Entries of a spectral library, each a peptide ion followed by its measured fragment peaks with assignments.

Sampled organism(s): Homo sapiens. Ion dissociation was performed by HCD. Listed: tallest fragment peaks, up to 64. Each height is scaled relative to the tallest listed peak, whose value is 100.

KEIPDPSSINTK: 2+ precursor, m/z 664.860
(110.07,2);
(114.86,1);
(117.98,1);
(119.08,3);
(129.10,35) <y1-H2O>;
(130.09,2) <y1-NH3>;
(136.08,1);
(147.11,7) <y1>;
(152.07,1);
(155.08,1);
(169.59,2);
(170.37,1);
(175.12,2);
(185.09,2) <int(PS)>;
(197.16,8);
(201.11,2);
(213.09,2) <int(PD)>;
(222.12,2);
(230.11,2);
(240.13,25) <b2-H2O>;
(241.12,7) <b2-NH3>;
(248.16,8) <y2>;
(258.14,14) <b2>;
(284.01,2);
(294.95,2);
(313.02,2);
(343.23,4) <a3>;
(353.22,27) <b3-H2O>;
(354.20,4) <b3-NH3>;
(362.20,8) <y3>;
(371.23,59) <b3>;
(385.21,2) <int(PSSI)>;
(405.32,6);
(405.36,2);
(466.19,2);
(479.75,4) <y9 2+>;
(536.29,8) <y10 2+>;
(562.32,3) <y5>;
(582.28,2);
(583.31,18) <b5>;
(597.28,3) <int(PDPSSI)>;
(655.84,7);
(728.39,4) <y7-H2O>;
(729.38,2) <y7-NH3>;
(746.40,63) <y7>;
(861.43,7) <y8>;
(935.61,2);
(940.47,4) <y9-H2O>;
(958.48,100) <y9>;
(958.78,2);
(1071.58,15) <y10>;
(1097.53,14);
(1124.28,3);
(1182.60,3) <b11>;
(1200.61,9) <y11>;
(1201.63,9);
(1272.81,3)
Posterior probability: 90%

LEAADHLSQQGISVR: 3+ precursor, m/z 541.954
(110.07,24) <immonium H>;
(115.09,3);
(120.08,21);
(129.10,27);
(130.09,4);
(136.08,17);
(143.12,4);
(147.11,6);
(152.11,6);
(156.08,4);
(157.13,11);
(158.09,10) <y1-NH3>;
(173.09,5);
(175.12,50) <y1>;
(175.13,3);
(185.13,4);
(185.17,4);
(187.11,4) <int(SV)>;
(197.13,15);
(199.18,3);
(201.12,4) <int(LS)>;
(213.09,6);
(215.14,100) <a2>;
(223.16,5) <int(HL-CO)>;
(226.12,3);
(243.13,50) <b2>;
(251.15,17) <int(HL)>;
(253.09,14) <int(DH)>;
(269.14,5);
(272.17,4);
(281.10,5);
(281.14,17);
(283.12,6);
(283.15,19);
(284.01,13);
(295.12,6);
(314.17,4) <b3>;
(324.13,6) <int(ADH)>;
(353.16,24);
(361.22,33) <y3>;
(366.18,3) <int(DHL)>;
(367.17,14);
(395.17,21) <int(AADH)>;
(425.21,4);
(474.30,12) <y4>;
(480.26,19);
(506.20,4);
(508.25,24);
(531.32,52) <y5>;
(562.82,4) <y10 2+>;
(595.29,5);
(604.31,4);
(638.29,6);
(642.36,4) <y6-NH3>;
(655.85,4) <y12 2+>;
(659.38,22) <y6>;
(691.36,16) <y13 2+>;
(770.42,3) <y7-NH3>;
(777.39,3);
(787.44,14) <y7>;
(857.45,11) <y8-NH3>;
(874.47,88) <y8>;
(987.56,31) <y9>;
(1448.12,3)
Posterior probability: 99%